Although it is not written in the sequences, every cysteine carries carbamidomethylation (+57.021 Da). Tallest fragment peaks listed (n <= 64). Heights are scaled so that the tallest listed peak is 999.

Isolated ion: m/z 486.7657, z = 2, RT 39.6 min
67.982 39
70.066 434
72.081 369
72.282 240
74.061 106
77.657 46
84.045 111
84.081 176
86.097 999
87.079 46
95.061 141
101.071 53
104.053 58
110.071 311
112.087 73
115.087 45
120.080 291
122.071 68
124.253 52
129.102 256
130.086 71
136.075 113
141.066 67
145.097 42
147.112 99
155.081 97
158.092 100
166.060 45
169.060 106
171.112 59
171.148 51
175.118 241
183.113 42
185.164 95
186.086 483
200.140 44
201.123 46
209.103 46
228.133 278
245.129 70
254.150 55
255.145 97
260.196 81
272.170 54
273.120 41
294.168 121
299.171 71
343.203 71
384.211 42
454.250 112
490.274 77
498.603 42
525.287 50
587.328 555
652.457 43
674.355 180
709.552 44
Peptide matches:
#1 ANLSPFAPR [99%]
Mass error: -2.1 ppm; Intensity explained: 56%; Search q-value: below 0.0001; Observed mass: 971.517 Da; Order not fixed by the main ion series: A1-N2
Labelled peaks:
67.982 39 ?
70.066 434 Imm-P
72.081 369 ?
72.282 240 ?
74.061 106 ?
77.657 46 ?
84.045 111 ?
84.081 176 ?
86.097 999 Imm-L/I
87.079 46 ?
95.061 141 ?
101.071 53 ?
104.053 58 ?
110.071 311 ?
112.087 73 Imm-R-NH3
115.087 45 ?
120.080 291 Imm-F
122.071 68 ?
124.253 52 ?
129.102 256 ?
130.086 71 ?
136.075 113 ?
141.066 67 ?
145.097 42 ?
147.112 99 ?
155.081 97 ?
158.092 100 a2
166.060 45 ?
169.060 106 b2-NH3
171.112 59 ?
171.148 51 ?
175.118 241 y1
183.113 42 int(LS-H2O)
185.164 95 ?
186.086 483 b2
200.140 44 int(NL-CO)
201.123 46 int(LS)
209.103 46 ?
228.133 278 int(NL)
245.129 70 int(PF)
254.150 55 ?
255.145 97 y2-NH3
260.196 81 ?
272.170 54 y2
273.120 41 ?
294.168 121 y5^2+
299.171 71 b3
343.203 71 y3
384.211 42 ?
454.250 112 ?
490.274 77 y4
498.603 42 ?
525.287 50 ?
587.328 555 y5
652.457 43 ?
674.355 180 y6
709.552 44 ?

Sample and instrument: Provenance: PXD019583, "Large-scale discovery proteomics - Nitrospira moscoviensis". Source organism: Nitrospira moscoviensis. Sample conditions: run type: fraction series; strain: M-1; genome: NZ_CP011801.1; material: cells; medium: NOB mineral salts medium with nitrite; setting: membrane bioreactor, steady state; extract: soluble protein fraction, high pH reversed-phase fractionated; fraction: high pH fraction 6. The protease used was trypsin. Spectra were acquired on Q Exactive.